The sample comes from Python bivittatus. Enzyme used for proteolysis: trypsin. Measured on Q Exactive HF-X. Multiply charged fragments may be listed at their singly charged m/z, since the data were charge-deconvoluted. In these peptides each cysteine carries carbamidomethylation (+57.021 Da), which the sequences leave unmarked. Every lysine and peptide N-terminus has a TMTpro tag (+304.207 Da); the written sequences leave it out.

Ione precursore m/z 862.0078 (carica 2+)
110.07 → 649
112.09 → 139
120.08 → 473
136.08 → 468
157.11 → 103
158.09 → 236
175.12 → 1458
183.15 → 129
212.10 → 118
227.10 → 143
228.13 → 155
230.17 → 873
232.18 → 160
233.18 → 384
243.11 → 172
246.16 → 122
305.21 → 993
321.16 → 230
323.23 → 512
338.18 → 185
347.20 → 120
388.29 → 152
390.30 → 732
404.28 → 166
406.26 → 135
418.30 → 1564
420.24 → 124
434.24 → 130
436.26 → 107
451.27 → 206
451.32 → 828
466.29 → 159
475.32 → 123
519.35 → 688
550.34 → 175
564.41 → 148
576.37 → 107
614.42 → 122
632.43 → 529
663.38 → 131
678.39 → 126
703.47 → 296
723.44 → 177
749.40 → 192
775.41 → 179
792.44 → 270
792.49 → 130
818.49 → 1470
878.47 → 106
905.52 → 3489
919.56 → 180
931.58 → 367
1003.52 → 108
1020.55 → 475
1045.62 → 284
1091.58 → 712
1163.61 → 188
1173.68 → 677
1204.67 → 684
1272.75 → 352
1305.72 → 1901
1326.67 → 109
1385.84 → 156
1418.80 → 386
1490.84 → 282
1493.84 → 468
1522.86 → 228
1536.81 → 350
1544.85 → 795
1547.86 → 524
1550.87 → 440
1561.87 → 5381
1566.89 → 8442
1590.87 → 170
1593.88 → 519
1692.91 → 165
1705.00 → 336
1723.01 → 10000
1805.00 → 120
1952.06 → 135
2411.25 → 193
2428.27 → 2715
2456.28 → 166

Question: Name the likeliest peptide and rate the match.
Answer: LTLADLNQVLYR
ID confidence: confident, 99%
Other contenders: none found

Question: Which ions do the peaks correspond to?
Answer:
175.12	y1
338.18	y2
451.27	y3
550.34	y4
678.39	y5
792.44	y6
905.52	y7
1020.55	y8
1091.58	y9
1204.67	y10
1305.72	y11
418.30	b1
519.35	b2
632.43	b3
703.47	b4
818.49	b5
931.58	b6
1045.62	b7
1173.68	b8
1272.75	b9
1385.84	b10
157.11	y1-H2O
158.09	y1-NH3
321.16	y2-NH3
434.24	y3-NH3
775.41	y6-NH3
1003.52	y8-NH3
614.42	b3-H2O
390.30	a1
1723.01	p
112.09	imm(R-NH3)
136.08	imm(Y)
305.21	intact tag

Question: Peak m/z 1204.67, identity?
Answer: m/z 1204.67 is assigned as y10, that is, the last 10 residues (LADLNQVLYR), charge 1+.

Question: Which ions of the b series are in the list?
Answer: b1, b2, b3, b4, b5, b6, b7, b8, b9 and b10.

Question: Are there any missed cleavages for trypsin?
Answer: Zero.